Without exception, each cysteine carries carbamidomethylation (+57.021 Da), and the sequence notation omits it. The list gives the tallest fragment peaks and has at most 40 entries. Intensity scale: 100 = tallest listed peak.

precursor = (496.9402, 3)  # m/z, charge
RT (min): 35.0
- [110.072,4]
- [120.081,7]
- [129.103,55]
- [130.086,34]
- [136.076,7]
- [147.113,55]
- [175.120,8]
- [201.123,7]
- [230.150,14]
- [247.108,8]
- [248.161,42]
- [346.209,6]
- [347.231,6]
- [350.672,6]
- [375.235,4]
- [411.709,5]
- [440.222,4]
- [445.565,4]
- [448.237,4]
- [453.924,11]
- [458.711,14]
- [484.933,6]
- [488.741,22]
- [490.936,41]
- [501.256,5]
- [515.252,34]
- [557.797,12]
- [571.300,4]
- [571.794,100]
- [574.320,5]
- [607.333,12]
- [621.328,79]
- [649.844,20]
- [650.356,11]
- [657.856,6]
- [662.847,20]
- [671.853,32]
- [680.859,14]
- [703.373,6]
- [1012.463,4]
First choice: ERREESELLVTK (low) / ERREESEIIVTK (low)
These differ only by I and L, which have the same mass.
Neutral mass: 1487.799 Da
Ions assigned (top candidate):
m/z 129.10: y1-18
m/z 130.09: y1-17
m/z 147.11: y1
m/z 201.12: int VT
m/z 230.15: y2-18
m/z 248.16: y2
m/z 347.23: y3
m/z 350.67: b5^2
m/z 453.92: y11^3
m/z 458.71: b7^2
m/z 490.94: parent-18^3
m/z 515.25: b8^2
m/z 571.30: b4
m/z 571.79: b9^2
m/z 621.33: b10^2
m/z 662.85: b11-18^2
m/z 671.85: b11^2
m/z 1012.46: b8-17

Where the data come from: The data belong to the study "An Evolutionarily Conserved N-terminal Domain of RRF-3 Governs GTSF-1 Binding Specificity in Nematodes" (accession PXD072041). Species in the dataset: Caenorhabditis briggsae and Pristionchus pacificus. Conditions of this sample: material: whole animals (gravid adults); genotype: wild type; treatment: IgG control (rabbit IgG); time: adult; extract: immunoprecipitation. The digest was prepared with trypsin. Fragment spectra were generated by HCD and measured on Q Exactive Plus.